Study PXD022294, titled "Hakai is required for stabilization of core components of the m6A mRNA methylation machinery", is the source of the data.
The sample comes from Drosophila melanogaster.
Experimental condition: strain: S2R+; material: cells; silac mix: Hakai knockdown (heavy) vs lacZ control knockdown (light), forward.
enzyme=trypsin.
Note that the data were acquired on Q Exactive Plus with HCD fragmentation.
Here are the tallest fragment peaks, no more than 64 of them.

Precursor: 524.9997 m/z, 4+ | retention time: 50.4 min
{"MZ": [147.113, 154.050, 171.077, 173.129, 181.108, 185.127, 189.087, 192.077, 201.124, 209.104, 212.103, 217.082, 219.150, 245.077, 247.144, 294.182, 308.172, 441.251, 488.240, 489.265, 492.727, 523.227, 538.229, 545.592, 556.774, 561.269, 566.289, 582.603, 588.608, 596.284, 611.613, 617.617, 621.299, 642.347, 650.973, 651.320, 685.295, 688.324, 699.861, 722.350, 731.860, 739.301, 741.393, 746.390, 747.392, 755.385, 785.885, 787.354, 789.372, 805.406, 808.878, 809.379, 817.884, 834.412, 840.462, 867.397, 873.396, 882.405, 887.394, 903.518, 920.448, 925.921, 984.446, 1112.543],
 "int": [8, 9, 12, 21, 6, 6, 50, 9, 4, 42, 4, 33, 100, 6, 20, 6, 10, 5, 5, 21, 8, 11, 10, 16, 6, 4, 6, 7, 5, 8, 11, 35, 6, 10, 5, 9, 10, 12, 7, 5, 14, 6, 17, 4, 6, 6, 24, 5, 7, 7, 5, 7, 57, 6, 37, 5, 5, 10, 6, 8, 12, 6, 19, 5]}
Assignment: FVSEGDGGHVKPTTFTM[Oxidation]RD
Assignment confidence: 99%
Theoretical neutral mass: 2095.9633 Da | Precursor mass error: +3.0 ppm | Share of listed intensity explained: 58% | Backbone bonds with an ion: 10 of 18 | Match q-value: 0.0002 | Source protein: Programmed cell death protein 4 (Pdcd4, Q9VY91) | Protein positions: 491-509 | Neutral mass: 2095.970 Da | Order taken from the database: F1-V2, G7-V10, T16-D19
Marked peaks:
189.087  internal-SE-CO
217.082  internal-SE
219.150  a2
247.144  b2
488.240  y13^3
492.727  y8^2
538.229  y4
545.592  y15^3
556.774  y9^2
588.608  y16^3
617.617  y17^3
621.299  y5-CH4SO
685.295  y5
699.861  y13-CH4SO^2
722.350  y6-CH4SO
731.860  y13^2
785.885  y15-CH4SO^2
789.372  y14^2
808.878  y15-H2O^2
809.379  y15-H2O^2 M+1
817.884  y15^2
873.396  y16-H2O^2
882.405  y16^2
887.394  y7
920.448  y8-CH4SO
925.921  y17^2
984.446  y8
1112.543  y9